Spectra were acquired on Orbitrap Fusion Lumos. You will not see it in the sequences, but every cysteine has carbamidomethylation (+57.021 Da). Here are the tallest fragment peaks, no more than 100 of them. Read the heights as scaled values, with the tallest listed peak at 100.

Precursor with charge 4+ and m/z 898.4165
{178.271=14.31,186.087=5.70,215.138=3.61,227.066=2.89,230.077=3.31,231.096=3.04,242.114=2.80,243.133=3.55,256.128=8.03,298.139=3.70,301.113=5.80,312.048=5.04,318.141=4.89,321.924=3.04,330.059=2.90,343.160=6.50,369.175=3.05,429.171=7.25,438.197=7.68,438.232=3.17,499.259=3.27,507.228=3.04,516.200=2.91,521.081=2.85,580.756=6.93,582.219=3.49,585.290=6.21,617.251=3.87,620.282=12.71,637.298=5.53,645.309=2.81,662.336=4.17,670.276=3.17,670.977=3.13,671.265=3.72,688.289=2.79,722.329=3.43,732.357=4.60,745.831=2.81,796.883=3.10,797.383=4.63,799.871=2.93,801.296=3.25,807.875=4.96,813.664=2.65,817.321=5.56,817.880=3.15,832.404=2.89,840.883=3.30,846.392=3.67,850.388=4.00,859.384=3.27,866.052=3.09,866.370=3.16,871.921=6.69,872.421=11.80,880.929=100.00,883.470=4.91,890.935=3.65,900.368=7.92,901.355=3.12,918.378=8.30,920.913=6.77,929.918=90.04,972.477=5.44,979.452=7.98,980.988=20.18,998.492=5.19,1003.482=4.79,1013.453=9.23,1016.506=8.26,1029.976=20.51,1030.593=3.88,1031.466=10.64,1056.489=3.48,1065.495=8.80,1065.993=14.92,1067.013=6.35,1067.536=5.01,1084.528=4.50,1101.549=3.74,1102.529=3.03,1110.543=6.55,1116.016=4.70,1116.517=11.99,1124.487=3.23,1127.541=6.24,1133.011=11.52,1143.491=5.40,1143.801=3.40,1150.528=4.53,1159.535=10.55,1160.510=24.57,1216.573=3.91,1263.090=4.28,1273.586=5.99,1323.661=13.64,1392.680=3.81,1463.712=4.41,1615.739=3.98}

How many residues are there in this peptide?
33 residues in total.

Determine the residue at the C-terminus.
Lysine, written K.

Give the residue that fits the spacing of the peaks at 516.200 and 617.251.
A difference of 101.051 is observed; it matches threonine (T), residue mass 101.048.

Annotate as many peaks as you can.
186.087 is b2; 215.138 is internal TI; 230.077 is internal ND; 231.096 is internal ET; 243.133 is internal IE; 298.139 is internal PAE; 301.113 is b3; 369.175 is internal PAEA; 429.171 is b4; 499.259 is y4; 516.200 is b5; 617.251 is b6; 620.282 is y16+++; 662.336 is y11++; 670.276 is b7-H2O; 671.265 is b7-NH3; 688.289 is b7; 732.357 is y13-H3PO4++; 745.831 is y12++; 796.883 is y14-H3PO4++; 797.383 is y14-H3PO4++ M+1; 832.404 is y15-H3PO4++; 880.929 is y16-H3PO4++; 883.470 is y7; 900.368 is b9-H2O; 901.355 is b9-NH3; 918.378 is b9; 920.913 is y16-H2O++; 929.918 is y16++; 979.452 is y17++; 980.988 is y18-H3PO4++; 998.492 is y8; 1013.453 is b10-H2O; 1016.506 is y19-H3PO4++; 1029.976 is y18++; 1031.466 is b10; 1056.489 is y19-H2O++; 1065.495 is y19++; 1065.993 is y19++ M+1; 1116.016 is y20++; 1116.517 is y20++ M+1; 1127.541 is y9; 1150.528 is y21-H2O++; 1159.535 is y21++; 1160.510 is b11; 1273.586 is b12; 1323.661 is y11; 1392.680 is y12-H3PO4; 1463.712 is y13-H3PO4; 1615.739 is b16-H2O

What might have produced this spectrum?
ANDQSTAETIELSTATVPAEAS[Phospho]PVEDEVRQHSK
Certainty: 99%

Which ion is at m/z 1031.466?
The signal at m/z 1031.466 corresponds to b10, namely the first 10 residues (ANDQSTAETI), charge 1+.